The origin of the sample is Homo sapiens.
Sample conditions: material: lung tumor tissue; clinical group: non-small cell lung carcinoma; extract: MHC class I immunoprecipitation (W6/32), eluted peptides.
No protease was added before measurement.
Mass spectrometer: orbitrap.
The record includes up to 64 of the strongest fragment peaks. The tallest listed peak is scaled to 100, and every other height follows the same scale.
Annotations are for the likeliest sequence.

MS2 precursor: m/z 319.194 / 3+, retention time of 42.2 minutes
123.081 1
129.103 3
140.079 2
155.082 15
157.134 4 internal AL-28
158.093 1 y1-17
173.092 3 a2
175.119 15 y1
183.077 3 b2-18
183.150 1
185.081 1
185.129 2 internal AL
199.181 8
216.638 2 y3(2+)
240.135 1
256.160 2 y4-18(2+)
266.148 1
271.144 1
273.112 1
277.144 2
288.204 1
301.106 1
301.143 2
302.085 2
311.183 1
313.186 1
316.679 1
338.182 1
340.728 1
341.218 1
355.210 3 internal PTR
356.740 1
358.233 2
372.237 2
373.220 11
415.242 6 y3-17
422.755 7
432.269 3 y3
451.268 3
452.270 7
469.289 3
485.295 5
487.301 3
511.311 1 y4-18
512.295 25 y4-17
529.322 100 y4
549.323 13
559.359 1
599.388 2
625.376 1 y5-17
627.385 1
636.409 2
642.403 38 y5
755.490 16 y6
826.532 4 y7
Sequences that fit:
1) EALLPTRR (99%)
Bonds covered: 6 of 7
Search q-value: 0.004
From protein: RNA helicase aquarius (AQR, O60306)
Residues: 261-268
Protein's organism: Homo sapiens
Precursor neutral mass: 954.560 Da
Residues whose order the peaks leave open: T6-R7